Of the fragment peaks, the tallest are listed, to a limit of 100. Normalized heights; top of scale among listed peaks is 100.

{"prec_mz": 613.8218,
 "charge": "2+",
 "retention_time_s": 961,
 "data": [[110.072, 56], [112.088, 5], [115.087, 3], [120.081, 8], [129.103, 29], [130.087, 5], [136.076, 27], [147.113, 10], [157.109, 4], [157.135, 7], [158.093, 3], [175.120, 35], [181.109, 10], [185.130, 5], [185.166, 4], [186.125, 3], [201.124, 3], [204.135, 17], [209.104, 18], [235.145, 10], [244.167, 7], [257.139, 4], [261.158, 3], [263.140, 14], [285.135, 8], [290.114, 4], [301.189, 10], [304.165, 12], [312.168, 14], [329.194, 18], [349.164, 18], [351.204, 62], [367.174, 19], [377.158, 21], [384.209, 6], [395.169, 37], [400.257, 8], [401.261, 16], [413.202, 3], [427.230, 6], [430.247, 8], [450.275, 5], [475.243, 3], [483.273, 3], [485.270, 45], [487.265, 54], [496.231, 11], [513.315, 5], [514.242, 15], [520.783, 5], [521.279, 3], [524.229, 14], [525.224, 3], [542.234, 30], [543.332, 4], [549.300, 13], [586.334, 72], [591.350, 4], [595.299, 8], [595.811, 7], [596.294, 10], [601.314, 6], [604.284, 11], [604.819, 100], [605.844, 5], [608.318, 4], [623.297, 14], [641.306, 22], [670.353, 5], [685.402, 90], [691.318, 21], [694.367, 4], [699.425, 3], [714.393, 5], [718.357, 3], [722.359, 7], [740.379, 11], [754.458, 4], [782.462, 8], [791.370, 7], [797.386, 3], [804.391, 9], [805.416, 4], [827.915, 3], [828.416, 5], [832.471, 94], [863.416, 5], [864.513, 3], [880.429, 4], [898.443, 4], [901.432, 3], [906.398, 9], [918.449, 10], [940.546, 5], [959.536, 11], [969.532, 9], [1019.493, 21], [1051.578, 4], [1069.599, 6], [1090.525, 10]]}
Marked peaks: {"604.819": "precursor-H2O 2+", "832.471": "y8", "685.402": "y7", "586.334": "y6", "110.072": "H immonium", "487.265": "y5", "485.270": "y9 2+", "395.169": "b4", "175.120": "y1", "542.234": "b5", "641.306": "b6", "377.158": "b4-H2O", "367.174": "a4", "329.194": "y3", "514.242": "a5", "524.229": "b5-H2O", "623.297": "b6-H2O", "312.168": "y3-NH3", "549.300": "y11 2+", "740.379": "b7", "969.532": "y9", "285.135": "internal HF", "120.081": "F immonium", "430.247": "y4", "722.359": "b7-H2O", "520.783": "y10 2+", "112.088": "R-NH3 immonium", "157.109": "y1-H2O", "880.429": "b9-H2O", "257.139": "internal HF-CO", "898.443": "b9", "483.273": "internal HFVV", "158.093": "y1-NH3"}
Sequence: EGAHFVVGTPGR [confident, 99%]
Modified residues: none | Chemical formula: C54H83N17O16 | Calculated monoisotopic mass: 1225.6204 Da | Error: +7.1 ppm | Share of listed intensity explained: 59% | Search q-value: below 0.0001 | Measured neutral mass: 1225.629 Da
Further peaks fit a co-eluting peptide: HALDAAMVDER (2+, m/z 614.30): b2 209.104, y2 304.165, y7 791.370, y8 906.398, y9 1019.493, y10 1090.525

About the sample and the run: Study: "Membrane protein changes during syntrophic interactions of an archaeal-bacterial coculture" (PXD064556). Species listed for the study: Nitratidesulfovibrio vulgaris str. Hildenborough and Methanococcus maripaludis S2. Sample conditions: material: whole cells; medium: CCMA medium, anaerobic, 37 °C; time: stationary phase. enzyme=trypsin. Measured on Orbitrap Exploris 480 (HCD).